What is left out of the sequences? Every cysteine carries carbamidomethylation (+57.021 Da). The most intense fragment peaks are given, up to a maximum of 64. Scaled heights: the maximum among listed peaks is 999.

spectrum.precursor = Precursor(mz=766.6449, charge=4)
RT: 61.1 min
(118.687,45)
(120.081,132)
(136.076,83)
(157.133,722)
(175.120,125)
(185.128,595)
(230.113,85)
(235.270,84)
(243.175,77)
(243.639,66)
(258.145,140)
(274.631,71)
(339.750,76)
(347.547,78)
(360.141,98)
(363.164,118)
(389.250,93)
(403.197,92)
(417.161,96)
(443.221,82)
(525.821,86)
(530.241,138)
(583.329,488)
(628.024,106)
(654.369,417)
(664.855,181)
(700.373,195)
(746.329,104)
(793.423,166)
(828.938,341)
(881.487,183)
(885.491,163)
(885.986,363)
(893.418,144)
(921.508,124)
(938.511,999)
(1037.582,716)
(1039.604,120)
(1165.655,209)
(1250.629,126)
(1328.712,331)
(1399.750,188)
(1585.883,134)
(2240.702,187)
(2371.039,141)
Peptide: ALEETMAFTTQALASVAYQVGNLAGHTLR
Assignment confidence: 99%
Formula: C134H215N37O43S
Protein match: ABI gene family member 3 (ABI3, Q9P2A4)
Position in protein: 46-74
Taxon: Homo sapiens
Precursor neutral mass: 3062.550 Da
Fragment matches: immonium F (120.081); immonium Y (136.076); a2 (157.133); y1 (175.120); b2 (185.128); int. TQ (230.113); int. ASV (258.145); int. EET (360.141); int. AYQ (363.164); y3 (389.250); b4 (443.221); y5 (583.329); y6 (654.369); y12++ (664.855); y13++ (700.373); b7 (746.329); y15++ (793.423); y16++ (828.938); y8 (881.487); y17++ (885.491); b8 (893.418); y9-NH3 (921.508); y9 (938.511); y10 (1037.582); y11 (1165.655); y12 (1328.712); y13 (1399.750)

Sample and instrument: Sample source (organism): Homo sapiens. Protease for the digest: trypsin. The experiment used HCD for fragmentation.